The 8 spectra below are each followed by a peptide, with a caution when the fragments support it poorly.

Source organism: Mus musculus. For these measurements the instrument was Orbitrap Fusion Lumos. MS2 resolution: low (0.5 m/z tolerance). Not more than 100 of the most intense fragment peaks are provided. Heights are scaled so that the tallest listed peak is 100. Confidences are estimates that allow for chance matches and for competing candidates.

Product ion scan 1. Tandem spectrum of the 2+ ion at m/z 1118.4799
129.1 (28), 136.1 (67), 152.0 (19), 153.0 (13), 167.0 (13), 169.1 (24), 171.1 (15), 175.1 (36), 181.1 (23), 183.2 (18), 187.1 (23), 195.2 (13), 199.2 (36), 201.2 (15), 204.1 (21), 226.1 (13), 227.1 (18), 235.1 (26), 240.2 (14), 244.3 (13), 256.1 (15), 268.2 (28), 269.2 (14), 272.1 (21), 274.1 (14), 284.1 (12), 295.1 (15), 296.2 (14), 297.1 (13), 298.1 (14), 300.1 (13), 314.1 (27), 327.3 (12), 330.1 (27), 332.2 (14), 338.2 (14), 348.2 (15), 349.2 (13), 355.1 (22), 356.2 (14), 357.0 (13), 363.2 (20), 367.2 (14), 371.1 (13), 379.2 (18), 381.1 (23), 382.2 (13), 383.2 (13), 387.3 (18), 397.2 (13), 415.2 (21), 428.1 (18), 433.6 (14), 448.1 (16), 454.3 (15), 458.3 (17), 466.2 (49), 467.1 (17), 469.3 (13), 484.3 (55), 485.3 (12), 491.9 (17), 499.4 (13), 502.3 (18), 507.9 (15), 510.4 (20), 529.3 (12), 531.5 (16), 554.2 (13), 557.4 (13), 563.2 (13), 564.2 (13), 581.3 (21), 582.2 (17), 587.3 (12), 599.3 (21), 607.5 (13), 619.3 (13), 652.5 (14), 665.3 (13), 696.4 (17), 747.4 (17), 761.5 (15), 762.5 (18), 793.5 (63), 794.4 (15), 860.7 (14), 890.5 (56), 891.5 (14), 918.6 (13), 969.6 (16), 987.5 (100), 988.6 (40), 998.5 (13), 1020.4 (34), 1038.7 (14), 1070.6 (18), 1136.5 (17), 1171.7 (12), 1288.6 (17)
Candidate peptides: none found

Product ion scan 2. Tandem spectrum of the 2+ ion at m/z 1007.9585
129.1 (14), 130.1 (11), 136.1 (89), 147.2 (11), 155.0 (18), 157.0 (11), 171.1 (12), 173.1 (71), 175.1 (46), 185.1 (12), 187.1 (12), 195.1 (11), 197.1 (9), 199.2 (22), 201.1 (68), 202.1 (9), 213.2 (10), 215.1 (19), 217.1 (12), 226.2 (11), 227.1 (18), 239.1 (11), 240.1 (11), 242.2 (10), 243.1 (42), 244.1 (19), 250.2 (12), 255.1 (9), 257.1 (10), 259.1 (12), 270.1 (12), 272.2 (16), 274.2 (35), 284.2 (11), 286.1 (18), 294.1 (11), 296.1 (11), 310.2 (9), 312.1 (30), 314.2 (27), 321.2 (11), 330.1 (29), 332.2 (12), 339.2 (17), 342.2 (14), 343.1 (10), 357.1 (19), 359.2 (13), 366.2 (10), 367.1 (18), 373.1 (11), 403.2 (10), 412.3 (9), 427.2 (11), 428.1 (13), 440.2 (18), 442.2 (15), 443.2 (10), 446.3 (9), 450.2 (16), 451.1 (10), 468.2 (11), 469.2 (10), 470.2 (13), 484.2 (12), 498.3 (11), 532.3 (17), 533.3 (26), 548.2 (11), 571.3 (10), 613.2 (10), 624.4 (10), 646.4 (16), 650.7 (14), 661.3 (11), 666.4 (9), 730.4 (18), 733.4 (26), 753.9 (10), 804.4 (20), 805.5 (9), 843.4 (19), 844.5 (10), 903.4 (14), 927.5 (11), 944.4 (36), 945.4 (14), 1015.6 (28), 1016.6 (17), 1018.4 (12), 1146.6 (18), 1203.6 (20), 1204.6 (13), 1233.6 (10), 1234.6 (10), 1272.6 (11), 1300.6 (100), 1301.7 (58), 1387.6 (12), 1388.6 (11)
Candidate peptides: {"SILESSPGMATLS[+79.9663]EEEVR": "95%"}
Fragment annotation:
175.1: y1
274.2: y2
403.2: y3
532.3: y4
661.3: y5
201.1: b2
314.2: b3
257.1: y2-NH3
730.4: y6-H3PO4
843.4: y7-H3PO4
944.4: y8-H3PO4
1015.6: y9-H3PO4
1146.6: y10-H3PO4
1203.6: y11-H3PO4
1300.6: y12-H3PO4
1387.6: y13-H3PO4
296.1: b3-H2O
173.1: a2
844.5: y7-H3PO4+i
945.4: y8-H3PO4+i
1016.6: y9-H3PO4+i
1204.6: y11-H3PO4+i
1388.6: y13-H3PO4+i

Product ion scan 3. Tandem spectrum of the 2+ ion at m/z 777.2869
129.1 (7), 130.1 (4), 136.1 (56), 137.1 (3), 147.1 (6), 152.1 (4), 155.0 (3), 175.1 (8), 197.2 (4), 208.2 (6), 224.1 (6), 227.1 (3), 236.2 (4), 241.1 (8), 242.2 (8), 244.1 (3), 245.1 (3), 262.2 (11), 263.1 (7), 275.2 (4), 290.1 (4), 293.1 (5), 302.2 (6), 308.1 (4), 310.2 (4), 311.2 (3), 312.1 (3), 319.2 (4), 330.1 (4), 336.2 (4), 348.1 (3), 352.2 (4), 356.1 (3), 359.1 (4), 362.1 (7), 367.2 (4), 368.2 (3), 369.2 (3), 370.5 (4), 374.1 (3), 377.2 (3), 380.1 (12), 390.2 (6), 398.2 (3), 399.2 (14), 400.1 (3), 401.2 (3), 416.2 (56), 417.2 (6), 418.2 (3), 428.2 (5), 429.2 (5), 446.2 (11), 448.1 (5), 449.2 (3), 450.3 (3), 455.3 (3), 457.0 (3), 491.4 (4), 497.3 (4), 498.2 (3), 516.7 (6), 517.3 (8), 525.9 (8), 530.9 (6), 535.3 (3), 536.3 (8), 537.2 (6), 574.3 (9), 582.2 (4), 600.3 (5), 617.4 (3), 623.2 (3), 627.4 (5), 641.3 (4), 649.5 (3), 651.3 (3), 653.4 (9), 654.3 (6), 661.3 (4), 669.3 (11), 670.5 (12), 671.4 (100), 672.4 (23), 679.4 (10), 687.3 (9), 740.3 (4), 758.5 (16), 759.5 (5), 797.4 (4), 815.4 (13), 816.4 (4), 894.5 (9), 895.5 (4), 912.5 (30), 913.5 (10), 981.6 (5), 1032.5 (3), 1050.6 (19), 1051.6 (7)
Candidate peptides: {"SGYS[+79.9663]S[+79.9663]PGSPGTPGSR": "95%", "S[+79.9663]GYSS[+79.9663]PGSPGTPGSR": "5%"}
Fragment annotation (best match):
175.1: y1
262.2: y2
319.2: y3
416.2: y4
517.3: y5
574.3: y6
671.4: y7
758.5: y8
815.4: y9
912.5: y10
308.1: b3
302.2: y3-NH3
398.2: y4-H2O
653.4: y7-H2O
797.4: y9-H2O
894.5: y10-H2O
981.6: y11-H3PO4
290.1: b3-H2O
377.2: b4-H3PO4
641.3: b6-H3PO4
399.2: y4-NH3 or y9-H2O^2
136.1: imm(Y)
417.2: y4+i
672.4: y7+i
759.5: y8+i
816.4: y9+i
913.5: y10+i

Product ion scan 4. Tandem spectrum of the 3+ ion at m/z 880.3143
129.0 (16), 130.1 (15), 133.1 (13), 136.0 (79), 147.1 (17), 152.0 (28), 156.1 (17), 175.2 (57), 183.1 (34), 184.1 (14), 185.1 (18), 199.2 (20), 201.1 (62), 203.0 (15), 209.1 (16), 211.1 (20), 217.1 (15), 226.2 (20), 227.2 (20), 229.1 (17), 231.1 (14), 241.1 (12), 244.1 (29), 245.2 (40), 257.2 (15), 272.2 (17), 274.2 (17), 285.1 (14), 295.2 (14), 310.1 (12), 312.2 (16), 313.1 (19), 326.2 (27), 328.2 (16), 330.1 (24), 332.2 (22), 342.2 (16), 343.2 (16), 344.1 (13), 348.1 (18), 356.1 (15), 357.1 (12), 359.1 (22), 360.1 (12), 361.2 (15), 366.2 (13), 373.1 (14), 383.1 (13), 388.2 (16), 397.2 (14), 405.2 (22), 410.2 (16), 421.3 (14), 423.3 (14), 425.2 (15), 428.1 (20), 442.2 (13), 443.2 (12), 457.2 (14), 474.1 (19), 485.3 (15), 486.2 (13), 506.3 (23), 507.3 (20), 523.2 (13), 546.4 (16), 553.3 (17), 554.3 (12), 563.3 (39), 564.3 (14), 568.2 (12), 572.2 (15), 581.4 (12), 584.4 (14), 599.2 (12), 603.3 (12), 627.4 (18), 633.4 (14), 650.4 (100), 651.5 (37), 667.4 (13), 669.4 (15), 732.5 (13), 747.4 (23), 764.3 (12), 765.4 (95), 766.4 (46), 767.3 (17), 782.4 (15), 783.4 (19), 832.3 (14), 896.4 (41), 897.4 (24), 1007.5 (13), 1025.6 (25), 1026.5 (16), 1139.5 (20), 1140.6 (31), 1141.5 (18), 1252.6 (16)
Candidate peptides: {"EVDQDDEENS[+79.9663]EEDEMDSGTMVR": "99%"}
Fragment annotation:
175.2: y1
274.2: y2
405.2: y3
506.3: y4
563.3: y5
650.4: y6
765.4: y7
896.4: y8
1025.6: y9
1140.6: y10
783.4: y13^2
229.1: b2
257.2: y2-NH3
546.4: y5-NH3
633.4: y6-NH3
747.4: y7-H2O
1007.5: y9-H2O
211.1: b2-H2O
201.1: a2
564.3: y5+i
651.5: y6+i
766.4: y7+i
897.4: y8+i
1026.5: y9+i
1141.5: y10+i

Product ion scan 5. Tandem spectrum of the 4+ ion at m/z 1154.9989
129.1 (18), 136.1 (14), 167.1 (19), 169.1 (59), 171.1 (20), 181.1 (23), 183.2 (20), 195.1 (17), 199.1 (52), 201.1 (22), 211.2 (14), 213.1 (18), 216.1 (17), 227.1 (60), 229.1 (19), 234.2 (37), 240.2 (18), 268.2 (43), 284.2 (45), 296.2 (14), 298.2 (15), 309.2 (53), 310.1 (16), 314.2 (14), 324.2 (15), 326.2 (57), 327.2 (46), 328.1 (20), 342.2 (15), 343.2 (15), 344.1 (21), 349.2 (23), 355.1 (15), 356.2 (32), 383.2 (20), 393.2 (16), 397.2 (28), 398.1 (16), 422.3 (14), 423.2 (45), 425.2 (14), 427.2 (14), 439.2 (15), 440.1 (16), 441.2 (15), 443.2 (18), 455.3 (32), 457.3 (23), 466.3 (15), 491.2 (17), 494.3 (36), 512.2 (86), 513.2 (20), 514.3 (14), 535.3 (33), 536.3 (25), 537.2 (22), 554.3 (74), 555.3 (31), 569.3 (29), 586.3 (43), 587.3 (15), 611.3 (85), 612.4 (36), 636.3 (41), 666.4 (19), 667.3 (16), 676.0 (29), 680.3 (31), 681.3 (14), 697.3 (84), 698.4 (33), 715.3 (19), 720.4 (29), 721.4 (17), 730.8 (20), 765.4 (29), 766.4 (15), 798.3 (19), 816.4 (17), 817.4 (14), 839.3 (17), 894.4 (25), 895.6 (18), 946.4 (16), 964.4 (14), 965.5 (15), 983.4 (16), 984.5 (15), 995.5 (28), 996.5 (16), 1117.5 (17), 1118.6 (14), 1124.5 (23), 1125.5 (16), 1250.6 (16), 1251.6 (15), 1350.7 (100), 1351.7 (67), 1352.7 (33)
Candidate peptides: no reliable match

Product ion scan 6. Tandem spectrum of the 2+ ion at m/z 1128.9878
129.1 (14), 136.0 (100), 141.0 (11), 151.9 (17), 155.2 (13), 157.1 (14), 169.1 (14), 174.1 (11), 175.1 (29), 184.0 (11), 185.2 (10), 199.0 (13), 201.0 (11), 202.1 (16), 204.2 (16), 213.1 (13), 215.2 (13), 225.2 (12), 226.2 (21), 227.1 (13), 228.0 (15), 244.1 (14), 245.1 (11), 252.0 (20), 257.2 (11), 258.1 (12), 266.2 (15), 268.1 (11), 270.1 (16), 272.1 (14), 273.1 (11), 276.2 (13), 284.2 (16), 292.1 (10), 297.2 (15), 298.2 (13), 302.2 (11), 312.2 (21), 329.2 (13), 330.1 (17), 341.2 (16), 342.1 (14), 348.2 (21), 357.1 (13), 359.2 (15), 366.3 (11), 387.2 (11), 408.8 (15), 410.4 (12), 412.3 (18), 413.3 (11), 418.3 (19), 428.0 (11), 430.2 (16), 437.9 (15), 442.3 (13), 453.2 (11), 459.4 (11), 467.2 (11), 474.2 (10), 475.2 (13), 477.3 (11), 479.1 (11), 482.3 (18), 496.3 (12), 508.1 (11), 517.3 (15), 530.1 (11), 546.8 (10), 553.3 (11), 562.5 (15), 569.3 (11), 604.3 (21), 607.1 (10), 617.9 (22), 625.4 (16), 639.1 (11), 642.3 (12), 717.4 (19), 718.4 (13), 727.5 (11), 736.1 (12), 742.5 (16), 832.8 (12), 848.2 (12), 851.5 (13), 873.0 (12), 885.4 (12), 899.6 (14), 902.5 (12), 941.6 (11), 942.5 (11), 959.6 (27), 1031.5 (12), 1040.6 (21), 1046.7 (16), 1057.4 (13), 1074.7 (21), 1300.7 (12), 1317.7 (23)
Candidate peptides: {"NSIT[+79.9663]EISDNEDELLEYHR": "65%", "NSITEIS[+79.9663]DNEDELLEYHR": "20%", "NS[+79.9663]ITEISDNEDELLEYHR": "10%"}
Fragment annotation (best match):
175.1: y1
312.2: y2
475.2: y3
604.3: y4
717.4: y5
959.6: y7
1074.7: y8
1317.7: y10
202.1: b2
496.3: b4
625.4: b5
941.6: y7-H2O
942.5: y7-NH3
184.0: b2-H2O
297.2: b3-H2O
479.1: b4-NH3
727.5: b7-H3PO4
174.1: a2
136.0: imm(Y)

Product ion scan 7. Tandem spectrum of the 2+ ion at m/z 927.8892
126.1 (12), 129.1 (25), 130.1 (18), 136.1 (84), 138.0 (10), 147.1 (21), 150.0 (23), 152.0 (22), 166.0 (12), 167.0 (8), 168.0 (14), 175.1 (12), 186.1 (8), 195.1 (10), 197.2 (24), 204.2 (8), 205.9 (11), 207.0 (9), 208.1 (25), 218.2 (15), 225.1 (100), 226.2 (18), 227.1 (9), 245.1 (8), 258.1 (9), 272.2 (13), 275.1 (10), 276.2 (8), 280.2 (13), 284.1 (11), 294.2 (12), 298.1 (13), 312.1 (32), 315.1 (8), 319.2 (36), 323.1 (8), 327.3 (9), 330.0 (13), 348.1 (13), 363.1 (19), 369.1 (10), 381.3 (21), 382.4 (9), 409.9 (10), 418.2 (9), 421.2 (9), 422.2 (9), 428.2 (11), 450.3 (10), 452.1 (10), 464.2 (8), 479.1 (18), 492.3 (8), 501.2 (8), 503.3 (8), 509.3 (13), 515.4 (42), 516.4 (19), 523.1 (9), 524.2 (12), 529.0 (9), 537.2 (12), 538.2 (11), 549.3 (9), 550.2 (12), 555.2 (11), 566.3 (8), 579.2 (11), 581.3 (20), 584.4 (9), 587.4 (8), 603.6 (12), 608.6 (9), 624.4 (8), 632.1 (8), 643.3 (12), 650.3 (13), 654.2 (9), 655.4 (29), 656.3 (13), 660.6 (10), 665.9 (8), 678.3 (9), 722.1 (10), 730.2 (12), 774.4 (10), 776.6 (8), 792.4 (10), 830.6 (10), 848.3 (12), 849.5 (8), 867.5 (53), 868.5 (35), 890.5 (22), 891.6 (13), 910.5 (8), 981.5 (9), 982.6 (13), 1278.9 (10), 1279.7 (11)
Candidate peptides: {"SHSS[+79.9663]PSLNPDAS[+79.9663]PVTAK": "95%"}
Fragment annotation:
147.1: y1
218.2: y2
319.2: y3
418.2: y4
515.4: y5
1279.7: y12
225.1: b2
312.1: b3
479.1: b4
587.4: b11^2
129.1: y1-H2O
584.4: y6-H3PO4
655.4: y7-H3PO4
867.5: y9-H3PO4
981.5: y10-H3PO4
294.2: b3-H2O
381.3: b4-H3PO4
678.3: b7-H3PO4
792.4: b8-H3PO4
197.2: a2
284.1: a3
516.4: y5+i
656.3: y7-H3PO4+i

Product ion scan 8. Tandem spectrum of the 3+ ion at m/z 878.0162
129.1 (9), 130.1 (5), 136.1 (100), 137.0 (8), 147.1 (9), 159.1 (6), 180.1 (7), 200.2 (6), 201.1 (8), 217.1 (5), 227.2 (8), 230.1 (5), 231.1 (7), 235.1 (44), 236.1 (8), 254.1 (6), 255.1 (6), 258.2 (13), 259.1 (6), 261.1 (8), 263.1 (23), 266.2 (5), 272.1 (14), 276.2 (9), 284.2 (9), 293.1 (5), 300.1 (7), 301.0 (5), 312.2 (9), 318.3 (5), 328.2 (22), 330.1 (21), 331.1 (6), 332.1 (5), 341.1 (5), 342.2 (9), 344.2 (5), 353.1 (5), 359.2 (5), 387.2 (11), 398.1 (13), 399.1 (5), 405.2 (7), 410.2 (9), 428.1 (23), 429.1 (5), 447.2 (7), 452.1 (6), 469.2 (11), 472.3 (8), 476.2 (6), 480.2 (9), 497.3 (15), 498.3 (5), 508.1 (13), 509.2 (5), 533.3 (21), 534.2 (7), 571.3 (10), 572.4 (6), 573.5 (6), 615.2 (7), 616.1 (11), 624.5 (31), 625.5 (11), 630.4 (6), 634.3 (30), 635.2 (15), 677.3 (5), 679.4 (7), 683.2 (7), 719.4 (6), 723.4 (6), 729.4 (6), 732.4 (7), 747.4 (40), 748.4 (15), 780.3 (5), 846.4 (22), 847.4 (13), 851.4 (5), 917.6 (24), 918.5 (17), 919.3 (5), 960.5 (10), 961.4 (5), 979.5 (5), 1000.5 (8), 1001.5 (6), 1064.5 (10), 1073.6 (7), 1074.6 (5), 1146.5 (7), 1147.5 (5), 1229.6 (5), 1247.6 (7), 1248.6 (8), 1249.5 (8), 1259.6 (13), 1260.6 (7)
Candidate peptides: {"YVEDTDGS[+79.9663]S[+79.9663]PEDLM[+15.9949]AVLTGAEEK": "85%", "YVEDT[+79.9663]DGSS[+79.9663]PEDLM[+15.9949]AVLTGAEEK": "10%"}
Fragment annotation (best match):
147.1: y1
276.2: y2
405.2: y3
476.2: y4
533.3: y5
634.3: y6
747.4: y7
846.4: y8
917.6: y9
1064.5: y10
263.1: b2
723.4: b6
780.3: b7
129.1: y1-H2O
258.2: y2-H2O
387.2: y3-H2O
729.4: y7-H2O
679.4: b12-H3PO4^2
235.1: a2
136.1: imm(Y)
534.2: y5+i
635.2: y6+i
748.4: y7+i
847.4: y8+i
918.5: y9+i